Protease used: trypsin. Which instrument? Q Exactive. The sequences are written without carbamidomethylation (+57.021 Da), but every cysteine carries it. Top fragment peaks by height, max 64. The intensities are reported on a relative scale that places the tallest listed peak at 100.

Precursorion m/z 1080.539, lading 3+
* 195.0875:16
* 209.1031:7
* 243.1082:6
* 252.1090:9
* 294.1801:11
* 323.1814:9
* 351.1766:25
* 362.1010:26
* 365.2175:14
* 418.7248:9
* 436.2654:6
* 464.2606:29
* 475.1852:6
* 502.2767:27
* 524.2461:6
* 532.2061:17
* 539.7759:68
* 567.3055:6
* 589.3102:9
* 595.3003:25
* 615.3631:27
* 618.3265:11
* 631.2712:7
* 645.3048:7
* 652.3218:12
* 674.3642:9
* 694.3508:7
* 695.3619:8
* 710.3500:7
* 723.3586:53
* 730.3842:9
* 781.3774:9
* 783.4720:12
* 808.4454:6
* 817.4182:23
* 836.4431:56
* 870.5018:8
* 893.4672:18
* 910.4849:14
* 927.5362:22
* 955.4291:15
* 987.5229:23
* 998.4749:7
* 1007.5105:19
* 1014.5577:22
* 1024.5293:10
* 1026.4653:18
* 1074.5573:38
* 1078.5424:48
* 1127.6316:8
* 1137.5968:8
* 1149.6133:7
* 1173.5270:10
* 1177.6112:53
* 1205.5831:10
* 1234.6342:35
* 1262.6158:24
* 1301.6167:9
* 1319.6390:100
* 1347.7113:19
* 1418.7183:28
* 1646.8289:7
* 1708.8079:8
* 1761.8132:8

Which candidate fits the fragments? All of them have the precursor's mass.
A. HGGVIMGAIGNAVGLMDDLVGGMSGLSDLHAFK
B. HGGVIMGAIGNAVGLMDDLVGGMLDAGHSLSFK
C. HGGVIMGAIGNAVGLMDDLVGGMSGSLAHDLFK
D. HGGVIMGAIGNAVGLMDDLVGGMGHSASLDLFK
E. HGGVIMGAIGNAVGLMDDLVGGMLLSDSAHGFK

A

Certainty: 99%
Interpreted peaks: 1319.6390 y13, 539.7759 b12++, 836.4431 b9, 723.3586 b8, 1177.6112 b13, 1078.5424 b12, 1074.5573 y10, 1234.6342 b14, 464.2606 b5, 1418.7183 y14, 615.3631 y5, 502.2767 y4, 362.1010 internal MDD, 351.1766 b4, 595.3003 b6, 1262.6158 y12, 817.4182 y7, 987.5229 y9, 1347.7113 b15, 1007.5105 b11, 893.4672 b10, 195.0875 b2, 365.2175 y3, 652.3218 b7, 294.1801 y2, 323.1814 a4, 1301.6167 y13-H2O, 418.7248 b9++, 589.3102 b13++, 674.3642 b15++, 252.1090 b3, 730.3842 y6, 1708.8079 b18, 695.3619 a8, 1646.8289 y16, 1149.6133 a13, 209.1031 internal HA, 436.2654 a5, 243.1082 internal GNA, 475.1852 internal LMDD, 808.4454 a9, 567.3055 a6